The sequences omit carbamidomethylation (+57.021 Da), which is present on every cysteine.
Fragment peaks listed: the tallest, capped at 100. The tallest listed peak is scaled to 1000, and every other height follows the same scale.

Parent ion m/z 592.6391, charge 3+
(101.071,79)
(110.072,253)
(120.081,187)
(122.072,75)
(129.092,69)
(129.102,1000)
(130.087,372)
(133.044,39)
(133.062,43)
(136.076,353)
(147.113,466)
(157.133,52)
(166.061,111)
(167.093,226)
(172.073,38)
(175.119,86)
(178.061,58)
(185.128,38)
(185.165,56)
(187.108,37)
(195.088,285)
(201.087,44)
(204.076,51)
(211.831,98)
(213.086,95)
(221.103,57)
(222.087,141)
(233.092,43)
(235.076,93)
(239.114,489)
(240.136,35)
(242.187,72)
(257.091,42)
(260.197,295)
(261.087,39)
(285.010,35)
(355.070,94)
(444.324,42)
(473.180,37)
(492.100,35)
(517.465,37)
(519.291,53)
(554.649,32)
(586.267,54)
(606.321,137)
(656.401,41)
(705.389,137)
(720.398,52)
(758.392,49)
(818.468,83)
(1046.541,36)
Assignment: THSM[Oxidation]LKDQVM[Oxidation]EALLK (prob. 99%)
Modified residues: oxidation on M4 and oxidation on M10
Elemental formula: C75H130N20O25S2
Theoretical neutral mass: 1774.8957 Da
Precursor error: -0.2 ppm
Taxon: Cupriavidus necator
Measured neutral mass: 1774.895 Da
Stretches of unproven order: T1-H2, S3-M4, K6-V9, M10-E11, A12-L13
Marked peaks: [(147.113, "y1"), (260.197, "y2"), (444.324, "y4"), (720.398, "y6"), (239.114, "b2"), (473.180, "b4"), (586.267, "b5"), (129.102, "y1-18"), (130.087, "y1-17"), (242.187, "y2-18"), (656.401, "y6-64"), (221.103, "b2-18"), (101.071, "immonium Q"), (110.072, "immonium H")]

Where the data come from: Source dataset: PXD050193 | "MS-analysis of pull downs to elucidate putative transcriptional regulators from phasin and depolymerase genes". The sample analysed here came from Cupriavidus necator H16. Sample conditions: strain: Re2058/pCB113 (derived from H16); material: promoter pull-down eluate from crude protein extract; medium: mineral salts medium with canola oil and urea; treatment: promoter DNA pull-down. Digestion: trypsin. MS instrument: Q Exactive HF. Processing: isotope clusters collapsed and converted to charge 1; other peaks left as measured.